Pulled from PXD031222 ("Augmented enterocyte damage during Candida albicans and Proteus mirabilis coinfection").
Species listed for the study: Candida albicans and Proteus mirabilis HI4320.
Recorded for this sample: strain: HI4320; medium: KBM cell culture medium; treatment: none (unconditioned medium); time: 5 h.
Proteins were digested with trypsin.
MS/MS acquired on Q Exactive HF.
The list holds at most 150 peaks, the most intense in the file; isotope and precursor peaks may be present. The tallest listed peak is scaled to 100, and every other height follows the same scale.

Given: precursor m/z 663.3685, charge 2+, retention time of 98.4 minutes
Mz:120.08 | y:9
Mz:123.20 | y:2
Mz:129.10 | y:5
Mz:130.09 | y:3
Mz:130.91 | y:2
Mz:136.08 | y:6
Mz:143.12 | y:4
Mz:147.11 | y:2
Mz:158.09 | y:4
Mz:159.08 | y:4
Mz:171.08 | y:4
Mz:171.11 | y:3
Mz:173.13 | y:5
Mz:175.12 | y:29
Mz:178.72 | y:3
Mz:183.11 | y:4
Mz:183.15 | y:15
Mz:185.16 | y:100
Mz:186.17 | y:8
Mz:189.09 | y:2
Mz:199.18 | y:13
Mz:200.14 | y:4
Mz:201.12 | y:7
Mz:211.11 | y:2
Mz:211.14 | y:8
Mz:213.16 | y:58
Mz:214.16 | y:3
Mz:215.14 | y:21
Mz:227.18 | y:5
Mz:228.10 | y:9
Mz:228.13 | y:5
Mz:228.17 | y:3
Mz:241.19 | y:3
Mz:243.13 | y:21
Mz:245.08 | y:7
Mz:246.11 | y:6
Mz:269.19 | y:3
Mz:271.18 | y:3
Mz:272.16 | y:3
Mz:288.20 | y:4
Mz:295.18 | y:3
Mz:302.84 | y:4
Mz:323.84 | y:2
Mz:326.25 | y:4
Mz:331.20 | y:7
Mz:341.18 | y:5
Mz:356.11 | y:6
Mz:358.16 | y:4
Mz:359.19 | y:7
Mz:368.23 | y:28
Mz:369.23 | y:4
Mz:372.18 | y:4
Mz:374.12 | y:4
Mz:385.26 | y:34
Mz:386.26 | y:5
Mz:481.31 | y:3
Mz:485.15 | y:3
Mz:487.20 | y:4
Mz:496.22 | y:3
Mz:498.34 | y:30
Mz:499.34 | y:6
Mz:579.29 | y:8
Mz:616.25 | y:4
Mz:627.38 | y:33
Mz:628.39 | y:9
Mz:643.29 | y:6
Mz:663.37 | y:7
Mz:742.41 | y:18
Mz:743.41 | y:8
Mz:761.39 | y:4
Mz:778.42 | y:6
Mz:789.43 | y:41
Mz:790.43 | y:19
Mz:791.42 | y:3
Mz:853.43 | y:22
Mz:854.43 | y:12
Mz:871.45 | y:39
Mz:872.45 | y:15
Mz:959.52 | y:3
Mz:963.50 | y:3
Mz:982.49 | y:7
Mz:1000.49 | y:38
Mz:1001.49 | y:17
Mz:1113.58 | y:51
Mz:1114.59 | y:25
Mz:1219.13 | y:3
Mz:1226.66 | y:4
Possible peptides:
- VILEEDELPLR (0.99)
Elemental formula: C59H100N14O20
Precursor error: -1.0 ppm
Explained intensity: 72%
Backbone bonds with an ion: 10 of 10
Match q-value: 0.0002
From protein: Serine--tRNA ligase (serS, B4EV93)
Location: 248-258
Organism: Proteus mirabilis
Order not shown by the fragments: none
Ions assigned:
158.09 y1-NH3
175.12 y1
183.15 LP-CO internal
185.16 a2
186.17 a2 iso1
199.18 IL-CO internal
211.14 LP internal
213.16 b2
214.16 b2 iso1
215.14 LE-CO internal
227.18 IL internal
243.13 LE internal
245.08 ED internal
271.18 y2-NH3
288.20 y2
326.25 b3
356.11 EED-H2O internal
358.16 DEL internal
368.23 y3-NH3
369.23 y3-NH3 iso1
372.18 LEE internal
374.12 EED internal
385.26 y3
386.26 y3 iso1
481.31 y4-NH3
487.20 LEED internal
498.34 y4
499.34 y4 iso1
627.38 y5
628.39 y5 iso1
663.37 p++
742.41 y6
743.41 y6 iso1
871.45 y7
872.45 y7 iso1
982.49 y8-H2O
1000.49 y8
1001.49 y8 iso1
1113.58 y9
1114.59 y9 iso1
1226.66 y10